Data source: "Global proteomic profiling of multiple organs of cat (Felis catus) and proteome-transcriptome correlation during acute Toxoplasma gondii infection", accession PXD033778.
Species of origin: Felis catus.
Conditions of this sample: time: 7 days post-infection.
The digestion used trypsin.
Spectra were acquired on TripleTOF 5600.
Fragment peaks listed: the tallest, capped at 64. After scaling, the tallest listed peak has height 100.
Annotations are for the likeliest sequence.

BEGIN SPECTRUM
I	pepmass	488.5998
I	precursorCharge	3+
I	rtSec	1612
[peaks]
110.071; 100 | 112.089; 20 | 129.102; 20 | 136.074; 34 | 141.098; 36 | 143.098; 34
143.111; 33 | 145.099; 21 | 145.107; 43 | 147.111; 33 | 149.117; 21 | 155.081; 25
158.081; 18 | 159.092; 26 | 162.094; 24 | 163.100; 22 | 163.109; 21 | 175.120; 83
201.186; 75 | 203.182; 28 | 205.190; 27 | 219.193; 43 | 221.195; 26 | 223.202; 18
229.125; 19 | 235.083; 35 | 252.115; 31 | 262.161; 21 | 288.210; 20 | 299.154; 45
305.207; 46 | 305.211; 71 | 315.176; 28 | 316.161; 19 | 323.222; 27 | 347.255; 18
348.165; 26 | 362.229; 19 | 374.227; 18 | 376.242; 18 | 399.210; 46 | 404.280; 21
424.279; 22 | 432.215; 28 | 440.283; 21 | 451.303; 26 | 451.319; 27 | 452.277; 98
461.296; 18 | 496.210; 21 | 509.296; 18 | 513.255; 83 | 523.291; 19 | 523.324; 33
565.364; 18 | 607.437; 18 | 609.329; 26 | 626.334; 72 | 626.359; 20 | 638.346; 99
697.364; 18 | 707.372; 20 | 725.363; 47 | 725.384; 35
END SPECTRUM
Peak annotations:
m/z 175.120: y1
m/z 399.210: y3
m/z 513.255: y4
m/z 626.334: y5
m/z 452.277: b1
m/z 523.324: b2
m/z 638.346: b3
m/z 725.384: b4
m/z 707.372: b4-H2O
m/z 424.279: a1
m/z 110.071: imm. H
m/z 305.211: whole tag
Ranked matches:
1. [iTRAQ8plex]-FADSLLNHSR | 0.99
Modifications: an iTRAQ 8-plex tag on the N-terminus; Calculated mass: 1462.7835 Da; Error: -4.1 ppm; Share of listed intensity explained: 36%; Bonds covered: 8 of 9; Source protein: MYB binding protein 1a (MYBBP1A, A0ABI8AC58); Taxon: Felis catus; Residues the ladder does not order: H8-S9